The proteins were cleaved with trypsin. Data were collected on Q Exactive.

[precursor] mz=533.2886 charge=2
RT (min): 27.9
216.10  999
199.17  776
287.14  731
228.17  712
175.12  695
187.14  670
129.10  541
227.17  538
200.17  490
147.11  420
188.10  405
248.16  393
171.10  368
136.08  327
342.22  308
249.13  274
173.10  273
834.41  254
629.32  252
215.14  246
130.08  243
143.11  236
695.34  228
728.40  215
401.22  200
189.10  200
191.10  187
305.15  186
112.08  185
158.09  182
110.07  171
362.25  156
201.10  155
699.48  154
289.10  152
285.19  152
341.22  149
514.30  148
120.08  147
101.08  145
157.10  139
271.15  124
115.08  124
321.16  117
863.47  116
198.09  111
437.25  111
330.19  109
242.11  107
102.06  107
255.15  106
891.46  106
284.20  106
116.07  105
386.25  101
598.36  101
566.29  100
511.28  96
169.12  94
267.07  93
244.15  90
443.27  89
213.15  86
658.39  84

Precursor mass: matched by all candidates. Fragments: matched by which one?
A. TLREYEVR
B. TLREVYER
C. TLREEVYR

TLREEVYR, candidate C. How many b and y ions does each candidate match? 5 for A, 5 for B and 8 for C.

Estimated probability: 0.99
Peak annotations: E immonium 102.06, Y immonium 136.08, y1-NH3 158.09, y1 175.12, b2 215.14, y2-NH3 321.16, y3 437.25, y4 566.29, b5 629.32, y5 695.34, b6 728.40, y6-NH3 834.41, a7 863.47, b7 891.46